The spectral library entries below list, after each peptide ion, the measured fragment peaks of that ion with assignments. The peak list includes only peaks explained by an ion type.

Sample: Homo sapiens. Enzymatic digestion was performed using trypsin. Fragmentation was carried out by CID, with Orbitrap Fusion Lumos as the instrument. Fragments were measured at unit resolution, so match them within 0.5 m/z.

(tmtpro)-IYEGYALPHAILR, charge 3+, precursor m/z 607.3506
1114.61 | 15 <b7>; 1053.58 | 5 <y9>; 1002.36 | 6 <b6 isotope>; 1001.49 | 22 <b6>
930.51 | 8 <b5>; 890.54 | 9 <y8>; 823.64 | 8 <b12++>; 819.52 | 10 <y7>
767.28 | 40 <b4 or b11++>; 710.36 | 12 <b3 or b10++>; 707.45 | 13 <y6 isotope>; 706.41 | 100 <y6>
556.23 | 32 <y10++>; 527.33 | 5 <y9++>; 501.31 | 24 <b6++>; 472.41 | 11 <y4>
418.38 | 7 <b1>; 410.39 | 6 <y7++>; 353.84 | 24 <y6++>; 305.43 | 9 <y5++>
Est. probability: 99%